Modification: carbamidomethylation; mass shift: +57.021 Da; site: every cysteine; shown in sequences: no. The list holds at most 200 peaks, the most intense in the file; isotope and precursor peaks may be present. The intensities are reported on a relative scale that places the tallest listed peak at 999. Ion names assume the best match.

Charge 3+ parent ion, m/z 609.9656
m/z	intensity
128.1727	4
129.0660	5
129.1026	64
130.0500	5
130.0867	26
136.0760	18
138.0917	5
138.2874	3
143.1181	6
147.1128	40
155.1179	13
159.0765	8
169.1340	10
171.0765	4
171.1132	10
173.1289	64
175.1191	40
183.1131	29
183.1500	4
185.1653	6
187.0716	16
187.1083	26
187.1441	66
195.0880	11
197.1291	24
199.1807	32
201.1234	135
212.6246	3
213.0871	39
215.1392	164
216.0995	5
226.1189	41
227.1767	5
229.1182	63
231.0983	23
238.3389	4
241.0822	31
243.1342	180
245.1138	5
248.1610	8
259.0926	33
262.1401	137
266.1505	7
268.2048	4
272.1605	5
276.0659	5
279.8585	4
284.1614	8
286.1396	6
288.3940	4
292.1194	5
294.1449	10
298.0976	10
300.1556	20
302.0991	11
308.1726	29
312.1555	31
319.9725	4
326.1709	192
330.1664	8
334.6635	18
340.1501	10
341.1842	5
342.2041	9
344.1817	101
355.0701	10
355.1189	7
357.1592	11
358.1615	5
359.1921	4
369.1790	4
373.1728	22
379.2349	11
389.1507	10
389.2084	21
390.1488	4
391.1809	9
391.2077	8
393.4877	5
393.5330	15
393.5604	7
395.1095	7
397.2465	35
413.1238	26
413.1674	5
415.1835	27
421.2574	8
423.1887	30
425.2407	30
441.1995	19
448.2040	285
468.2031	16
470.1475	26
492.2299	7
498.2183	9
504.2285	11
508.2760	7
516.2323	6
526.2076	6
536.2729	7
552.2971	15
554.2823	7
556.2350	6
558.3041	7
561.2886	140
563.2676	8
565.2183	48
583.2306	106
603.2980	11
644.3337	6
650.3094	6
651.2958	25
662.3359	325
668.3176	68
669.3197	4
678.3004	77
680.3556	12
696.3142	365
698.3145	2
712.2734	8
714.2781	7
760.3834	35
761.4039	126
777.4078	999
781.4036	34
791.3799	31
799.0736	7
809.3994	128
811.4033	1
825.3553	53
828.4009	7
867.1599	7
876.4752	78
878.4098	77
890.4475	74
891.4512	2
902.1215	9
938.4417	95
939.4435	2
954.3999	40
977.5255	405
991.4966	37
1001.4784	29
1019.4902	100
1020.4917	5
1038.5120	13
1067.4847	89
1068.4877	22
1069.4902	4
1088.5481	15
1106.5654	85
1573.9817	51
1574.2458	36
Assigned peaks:
m/z 147.1128: y1
m/z 262.1401: y2
m/z 391.1809: y3
m/z 448.2040: y4
m/z 561.2886: y5
m/z 662.3359: y6
m/z 761.4039: y7
m/z 890.4475: y8
m/z 1019.4902: y9
m/z 171.1132: b2
m/z 308.1726: b3
m/z 468.2031: b4
m/z 583.2306: b5
m/z 292.1194: b5++
m/z 696.3142: b6
m/z 809.3994: b7
m/z 938.4417: b8
m/z 1067.4847: b9
m/z 129.1026: y1-H2O
m/z 130.0867: y1-NH3
m/z 245.1138: y2-NH3
m/z 373.1728: y3-H2O
m/z 1001.4784: y9-H2O
m/z 565.2183: b5-H2O
m/z 678.3004: b6-H2O
m/z 143.1181: a2
m/z 668.3176: a6
m/z 781.4036: a7
m/z 272.1605: internal TIG
m/z 300.1556: internal IGE
m/z 302.0991: internal GED
m/z 312.1555: internal EVT-H2O
m/z 330.1664: internal EVT
m/z 340.1501: internal EEV-H2O
m/z 342.2041: internal DLI
m/z 355.1189: internal GHC
m/z 358.1615: internal EEV
m/z 389.1507: internal CDL
m/z 413.1238: internal HCD
m/z 415.1835: internal IGED
m/z 470.1475: internal GHCD
m/z 526.2076: internal HCDL
m/z 669.3197: a6 isotope
m/z 891.4512: y8 isotope
m/z 939.4435: b8 isotope
m/z 1020.4917: y9 isotope
m/z 1068.4877: b9 isotope
m/z 1069.4902: b9 2nd isotope
Rank 1: LGHCDLIEEVTIGEDK
Estimated confidence: 99%
PTMs: only the fixed ones | Calculated mass: 1826.8720 Da | Explained intensity: 41% | Cleavages seen: 14 of 15 | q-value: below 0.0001 | Protein: T-complex protein 1 subunit beta (G4VQK1) | Protein positions: 295-310 | Stretches of unproven order: L1-G2
Looks chimeric with: IETVPQMFVR, charge 2, m/z 610.33; its peaks: y1 175.1191, b2 243.1342, b3 344.1817, y3 421.2574, y4 552.2971, y5 680.3556, y6 777.4078, y7 876.4752, y8 977.5255, y9 1106.5654

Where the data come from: Taxonomy: Schistosoma mansoni. Sample details: material: esophageal fragment; time: adult, 45 days after mouse infection. Protease used: trypsin.